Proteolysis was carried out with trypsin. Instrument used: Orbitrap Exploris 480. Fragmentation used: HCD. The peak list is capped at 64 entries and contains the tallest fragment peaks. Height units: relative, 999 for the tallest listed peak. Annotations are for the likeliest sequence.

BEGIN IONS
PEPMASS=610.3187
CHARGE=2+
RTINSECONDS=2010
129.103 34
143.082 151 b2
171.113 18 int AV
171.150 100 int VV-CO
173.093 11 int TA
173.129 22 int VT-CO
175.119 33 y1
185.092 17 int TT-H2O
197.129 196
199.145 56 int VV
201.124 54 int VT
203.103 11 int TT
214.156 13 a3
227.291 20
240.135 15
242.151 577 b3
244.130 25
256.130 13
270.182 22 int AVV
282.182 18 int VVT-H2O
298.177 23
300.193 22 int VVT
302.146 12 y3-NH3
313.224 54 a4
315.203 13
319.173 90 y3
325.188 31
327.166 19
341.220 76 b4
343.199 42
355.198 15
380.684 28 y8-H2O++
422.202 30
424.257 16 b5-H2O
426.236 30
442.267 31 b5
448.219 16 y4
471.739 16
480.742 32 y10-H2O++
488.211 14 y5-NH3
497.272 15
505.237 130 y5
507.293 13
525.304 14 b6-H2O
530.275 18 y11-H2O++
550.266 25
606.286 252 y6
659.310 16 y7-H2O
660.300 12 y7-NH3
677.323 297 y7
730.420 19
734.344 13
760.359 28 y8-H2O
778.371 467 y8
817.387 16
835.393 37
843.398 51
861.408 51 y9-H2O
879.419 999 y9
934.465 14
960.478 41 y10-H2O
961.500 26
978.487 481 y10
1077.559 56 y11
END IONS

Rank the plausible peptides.
AAVVTTATGEGSR [very high, 99%]

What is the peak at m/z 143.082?
The signal at m/z 143.082 is annotated b2: the first 2 residues (AA), charge 1+.

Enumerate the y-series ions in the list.
y1, y3, y4, y5, y6, y7, y8, y9, y10 and y11.